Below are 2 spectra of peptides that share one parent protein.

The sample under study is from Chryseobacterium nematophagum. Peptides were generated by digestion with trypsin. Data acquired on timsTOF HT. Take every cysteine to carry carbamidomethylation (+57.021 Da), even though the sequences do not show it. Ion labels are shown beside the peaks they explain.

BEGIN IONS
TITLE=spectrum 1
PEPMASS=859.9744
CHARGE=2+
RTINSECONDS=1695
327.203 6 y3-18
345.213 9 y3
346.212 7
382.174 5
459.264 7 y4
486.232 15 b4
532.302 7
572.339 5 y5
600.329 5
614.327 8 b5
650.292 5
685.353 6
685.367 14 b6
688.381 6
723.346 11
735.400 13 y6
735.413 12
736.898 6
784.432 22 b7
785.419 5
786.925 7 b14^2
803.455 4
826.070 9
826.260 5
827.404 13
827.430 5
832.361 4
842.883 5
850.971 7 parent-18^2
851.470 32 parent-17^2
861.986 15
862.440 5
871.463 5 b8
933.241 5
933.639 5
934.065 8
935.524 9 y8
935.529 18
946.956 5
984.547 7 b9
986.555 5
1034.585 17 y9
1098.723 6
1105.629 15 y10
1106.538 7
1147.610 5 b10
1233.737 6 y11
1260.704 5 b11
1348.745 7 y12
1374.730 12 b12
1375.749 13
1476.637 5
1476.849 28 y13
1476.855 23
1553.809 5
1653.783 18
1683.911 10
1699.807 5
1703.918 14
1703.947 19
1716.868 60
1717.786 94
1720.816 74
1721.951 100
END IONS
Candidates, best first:
1. NQKDKAVSIYLNPTK: 0.99

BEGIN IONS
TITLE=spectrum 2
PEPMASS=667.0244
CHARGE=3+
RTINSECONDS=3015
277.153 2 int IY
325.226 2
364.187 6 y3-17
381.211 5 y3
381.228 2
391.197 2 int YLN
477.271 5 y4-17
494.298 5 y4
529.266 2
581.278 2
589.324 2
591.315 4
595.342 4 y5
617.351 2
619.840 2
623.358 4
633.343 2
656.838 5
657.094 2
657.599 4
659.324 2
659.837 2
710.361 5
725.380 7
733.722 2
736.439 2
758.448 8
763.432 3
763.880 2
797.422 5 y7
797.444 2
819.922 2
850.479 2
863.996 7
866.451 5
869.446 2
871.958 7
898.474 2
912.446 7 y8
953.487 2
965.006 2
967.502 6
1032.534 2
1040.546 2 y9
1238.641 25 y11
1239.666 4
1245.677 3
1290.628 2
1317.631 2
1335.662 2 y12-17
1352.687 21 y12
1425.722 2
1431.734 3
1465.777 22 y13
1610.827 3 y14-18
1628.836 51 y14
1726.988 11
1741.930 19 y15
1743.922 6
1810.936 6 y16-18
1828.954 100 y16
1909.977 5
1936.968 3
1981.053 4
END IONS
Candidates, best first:
1. AVSIYLNPTKDAMTIFSK: 0.99

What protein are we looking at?
T9SS C-terminal target domain-containing protein (D1632_13610, A0A3M7L9H3).

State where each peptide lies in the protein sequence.
NQKDKAVSIYLNPTK (200-214), AVSIYLNPTKDAMTIFSK (205-222).

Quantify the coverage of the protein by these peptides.
They account for 23 of the protein's 278 residues (8%).